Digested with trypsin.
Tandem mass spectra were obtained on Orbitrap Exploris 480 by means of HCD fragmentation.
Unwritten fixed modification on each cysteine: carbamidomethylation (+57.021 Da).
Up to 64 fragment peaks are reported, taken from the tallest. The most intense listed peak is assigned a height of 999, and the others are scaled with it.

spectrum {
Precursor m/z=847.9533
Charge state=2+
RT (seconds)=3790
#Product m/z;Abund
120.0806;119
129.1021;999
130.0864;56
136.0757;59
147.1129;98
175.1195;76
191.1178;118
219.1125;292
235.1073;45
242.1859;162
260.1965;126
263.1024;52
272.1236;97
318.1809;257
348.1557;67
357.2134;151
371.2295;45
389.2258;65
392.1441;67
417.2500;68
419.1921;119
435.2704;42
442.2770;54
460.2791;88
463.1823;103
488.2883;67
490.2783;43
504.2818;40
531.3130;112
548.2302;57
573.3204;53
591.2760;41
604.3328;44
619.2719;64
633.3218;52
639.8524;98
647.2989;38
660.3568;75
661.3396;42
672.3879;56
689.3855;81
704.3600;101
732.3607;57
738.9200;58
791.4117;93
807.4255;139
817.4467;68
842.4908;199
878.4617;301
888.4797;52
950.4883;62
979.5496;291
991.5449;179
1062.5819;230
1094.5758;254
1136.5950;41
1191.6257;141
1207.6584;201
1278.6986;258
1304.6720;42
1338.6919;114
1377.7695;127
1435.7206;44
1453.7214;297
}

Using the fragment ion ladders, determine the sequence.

Precursor at m/z 847.9533 and 2+, hence neutral mass 1693.892 Da.

Take water plus a proton (19.018) as the start and read the y series from the C-terminus:
y1 147.1129: +128.0951 = K
y2 260.1965: +113.0836 = L/I
y4 460.2791: +200.0826 = a gap that could be A + E
y5 531.3130: +71.0339 = A
y6 660.3568: +129.0438 = E
y7 807.4255: +147.0687 = F
y8 878.4617: +71.0362 = A
y9 991.5449: +113.0832 = L/I
y10 1062.5819: +71.0370 = A
y11 1191.6257: +129.0438 = E
y12 1338.6919: +147.0662 = F
y13 1453.7214: +115.0295 = D
Gap from the last y ion to MH+: 241.18 = a gap that could be K + L/I

With a proton (1.007) as the starting point, the b ladder from the N-terminus reads:
b2 242.1859: +241.1786 = a gap that could be K + L/I
b3 357.2134: +115.0275 = D
b4 504.2818: +147.0684 = F
b5 633.3218: +129.0400 = E
b6 704.3600: +71.0382 = A
b7 817.4467: +113.0867 = L/I
b8 888.4797: +71.0330 = A
b ion 1435.7206: +547.2409 = residues not identified by this step
MH+ less water exceeds the last b ion by 241.17, corresponding to a gap that could be K + L/I

Result: [241.1786]DFEALAFEA[200.0826]LK, incomplete where a mass is shown. Leu and Ile weigh the same, so both are written L.

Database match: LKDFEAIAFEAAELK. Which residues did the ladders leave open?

LK weighs 241.179, for the gap of 241.1786.
AE weighs 200.080, for the gap of 200.0826.
Whole peptide: calculated 1693.893 Da, measured 1693.892.

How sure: confident
Peak annotations:
* 120.0806 = F immonium
* 129.1021 = y1-H2O
* 130.0864 = y1-NH3
* 147.1129 = y1
* 242.1859 = b2
* 260.1965 = y2
* 272.1236 = internal-EAA
* 348.1557 = internal-FEA
* 357.2134 = b3
* 371.2295 = y3-H2O
* 392.1441 = internal-DFE
* 419.1921 = internal-AFEA
* 460.2791 = y4
* 463.1823 = internal-DFEA
* 504.2818 = b4
* 531.3130 = y5
* 633.3218 = b5
* 660.3568 = y6
* 661.3396 = y12-NH3++
* 704.3600 = b6
* 791.4117 = y14++
* 807.4255 = y7
* 817.4467 = b7
* 878.4617 = y8
* 888.4797 = b8
* 991.5449 = y9
* 1062.5819 = y10
* 1191.6257 = y11
* 1338.6919 = y12
* 1435.7206 = b13
* 1453.7214 = y13
Likely also present: AFVVALDHGLVMGPLR, 2+, precursor 847.97. Ions: y1 175.1195, b2 219.1125, b3 318.1809, b4 417.2500, y4 442.2770, b5 488.2883, y5 573.3204, y6 672.3879, y8 842.4908, y9 979.5496, y10 1094.5758, y11 1207.6584, y12 1278.6986, y13 1377.7695